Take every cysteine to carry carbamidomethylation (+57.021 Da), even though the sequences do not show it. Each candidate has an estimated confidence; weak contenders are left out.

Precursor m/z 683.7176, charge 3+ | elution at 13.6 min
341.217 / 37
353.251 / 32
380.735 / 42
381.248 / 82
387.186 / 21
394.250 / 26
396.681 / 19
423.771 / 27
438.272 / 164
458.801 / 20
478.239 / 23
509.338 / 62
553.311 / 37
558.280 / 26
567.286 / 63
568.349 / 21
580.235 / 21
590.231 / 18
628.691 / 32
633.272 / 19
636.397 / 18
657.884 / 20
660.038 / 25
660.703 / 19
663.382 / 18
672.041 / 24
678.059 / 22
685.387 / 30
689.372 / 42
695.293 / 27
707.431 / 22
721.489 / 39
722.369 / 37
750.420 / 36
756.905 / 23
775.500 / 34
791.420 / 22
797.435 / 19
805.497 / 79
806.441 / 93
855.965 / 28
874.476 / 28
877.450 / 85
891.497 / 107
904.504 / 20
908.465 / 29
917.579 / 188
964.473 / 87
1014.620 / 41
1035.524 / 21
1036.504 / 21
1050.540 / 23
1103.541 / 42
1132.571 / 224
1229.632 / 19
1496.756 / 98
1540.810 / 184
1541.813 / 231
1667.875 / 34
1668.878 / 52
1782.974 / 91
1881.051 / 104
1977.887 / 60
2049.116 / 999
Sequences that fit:
1. APVIKPTPLPASSTHNPPPK - confident, 99%
Formula: C94H153N25O26; Calculated mass: 2048.1419 Da; Precursor error: -5.3 ppm; Cleavages seen: 14 of 19; Source protein: ATP citrate synthase (PDIGIT_LOCUS505, A0A9W4XGA8); Location: 225-244; Order not shown by the fragments: P8-L9, S13-T14, H15-N16, P18-K20
Marked peaks:
341.217 / 37 "y3"
353.251 / 32 "a4"
380.735 / 42 "none"
381.248 / 82 "b4"
387.186 / 21 "none"
394.250 / 26 "none"
396.681 / 19 "none"
423.771 / 27 "none"
438.272 / 164 "y4"
458.801 / 20 "none"
478.239 / 23 "none"
509.338 / 62 "b5"
553.311 / 37 "none"
558.280 / 26 "y11-NH3++"
567.286 / 63 "none"
568.349 / 21 "none"
580.235 / 21 "none"
590.231 / 18 "none"
628.691 / 32 "none"
633.272 / 19 "none"
636.397 / 18 "none"
657.884 / 20 "none"
660.038 / 25 "y19+++"
660.703 / 19 "none"
663.382 / 18 "none"
672.041 / 24 "none"
678.059 / 22 "none"
685.387 / 30 "none"
689.372 / 42 "y6"
695.293 / 27 "none"
707.431 / 22 "b7"
721.489 / 39 "none"
722.369 / 37 "y14++"
750.420 / 36 "none"
756.905 / 23 "none"
775.500 / 34 "none"
791.420 / 22 "none"
797.435 / 19 "b16-H2O++"
805.497 / 79 "none"
806.441 / 93 "b16++"
855.965 / 28 "none"
874.476 / 28 "none"
877.450 / 85 "y8"
891.497 / 107 "y17++"
904.504 / 20 "none"
908.465 / 29 "none"
917.579 / 188 "b9"
964.473 / 87 "y9"
1014.620 / 41 "b10"
1035.524 / 21 "y10"
1036.504 / 21 "none"
1050.540 / 23 "none"
1103.541 / 42 "none"
1132.571 / 224 "y11"
1229.632 / 19 "none"
1496.756 / 98 "none"
1540.810 / 184 "y15"
1541.813 / 231 "y15 isotope"
1667.875 / 34 "none"
1668.878 / 52 "y16"
1782.974 / 91 "none"
1881.051 / 104 "y18"
1977.887 / 60 "none"
2049.116 / 999 "none"

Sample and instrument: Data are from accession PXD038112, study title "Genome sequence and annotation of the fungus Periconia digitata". Sample: Periconia digitata. Proteolysis was carried out with trypsin. Spectra from timsTOF Pro.